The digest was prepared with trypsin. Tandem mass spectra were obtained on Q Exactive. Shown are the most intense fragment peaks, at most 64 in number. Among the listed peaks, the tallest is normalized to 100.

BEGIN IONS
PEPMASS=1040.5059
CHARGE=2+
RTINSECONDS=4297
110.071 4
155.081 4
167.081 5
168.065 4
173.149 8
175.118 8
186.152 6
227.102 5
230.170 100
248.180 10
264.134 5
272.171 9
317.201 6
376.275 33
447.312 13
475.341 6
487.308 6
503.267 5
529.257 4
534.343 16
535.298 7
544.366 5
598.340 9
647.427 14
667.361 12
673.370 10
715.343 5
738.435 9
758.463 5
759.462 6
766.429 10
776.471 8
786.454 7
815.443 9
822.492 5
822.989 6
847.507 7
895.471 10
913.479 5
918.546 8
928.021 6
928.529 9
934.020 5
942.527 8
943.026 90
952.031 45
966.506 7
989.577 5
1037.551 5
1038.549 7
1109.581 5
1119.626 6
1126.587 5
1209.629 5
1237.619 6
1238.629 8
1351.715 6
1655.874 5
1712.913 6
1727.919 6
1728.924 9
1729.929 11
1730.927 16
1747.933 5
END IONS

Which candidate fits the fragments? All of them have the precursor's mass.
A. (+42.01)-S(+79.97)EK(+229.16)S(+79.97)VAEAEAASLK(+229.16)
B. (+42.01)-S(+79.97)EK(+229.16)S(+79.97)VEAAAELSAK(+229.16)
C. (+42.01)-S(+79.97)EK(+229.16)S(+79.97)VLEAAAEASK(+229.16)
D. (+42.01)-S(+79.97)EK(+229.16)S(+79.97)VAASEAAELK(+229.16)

B, i.e. (+42.01)-S(+79.97)EK(+229.16)S(+79.97)VEAAAELSAK(+229.16).

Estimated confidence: 99%
Peak annotations: 230.17 (cleaved tag) | 376.28 (y1) | 534.34 (y3) | 647.43 (y4) | 447.31 (y2) | 598.34 (b3-H3PO4) | 776.47 (y5) | 918.55 (y7) | 847.51 (y6) | 822.99 (y12-H3PO4(2+) M+1) | 758.46 (y5-H2O) | 822.49 (y12-H3PO4(2+)) | 989.58 (y8)